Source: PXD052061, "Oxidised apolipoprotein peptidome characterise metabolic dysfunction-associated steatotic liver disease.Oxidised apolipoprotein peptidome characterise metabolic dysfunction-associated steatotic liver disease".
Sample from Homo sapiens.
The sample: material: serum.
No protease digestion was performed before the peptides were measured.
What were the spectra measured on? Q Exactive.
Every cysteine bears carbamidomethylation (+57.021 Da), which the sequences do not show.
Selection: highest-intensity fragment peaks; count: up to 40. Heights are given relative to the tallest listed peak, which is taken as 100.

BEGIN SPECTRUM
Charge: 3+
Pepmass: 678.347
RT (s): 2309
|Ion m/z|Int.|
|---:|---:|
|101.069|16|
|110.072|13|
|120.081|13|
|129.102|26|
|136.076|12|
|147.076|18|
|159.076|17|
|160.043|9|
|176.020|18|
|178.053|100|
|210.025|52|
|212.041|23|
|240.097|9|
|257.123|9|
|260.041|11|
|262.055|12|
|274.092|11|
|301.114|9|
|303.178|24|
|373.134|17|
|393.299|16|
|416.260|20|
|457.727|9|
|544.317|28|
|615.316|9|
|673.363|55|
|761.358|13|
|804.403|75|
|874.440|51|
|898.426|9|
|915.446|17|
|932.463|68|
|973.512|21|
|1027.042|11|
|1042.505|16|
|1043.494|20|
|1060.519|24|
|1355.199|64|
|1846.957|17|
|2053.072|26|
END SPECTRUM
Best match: GENFNKALVQQMEQLRQ
Match probability: 0.99
Other contenders: none
Mods: none
Chemical formula: C86H141N27O28S
Calculated monoisotopic mass: 2032.0160 Da
Intensity explained: 52%
Bonds covered: 12 of 16
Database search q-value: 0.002
Protein: Apolipoprotein A-IV (APOA4, P06727)
Annotation:
mz,ion
120.081,immonium F
147.076,y1
159.076,a2
257.123,internal QQ
301.114,b3
303.178,y2
416.260,y3
457.727,y7-18(2+)
544.317,y4
615.316,b11(2+)
673.363,y5
761.358,b7
804.403,y6
874.440,b8
932.463,y7
973.512,b9
1042.505,y8-18
1043.494,y8-17
1060.519,y8
1846.957,y15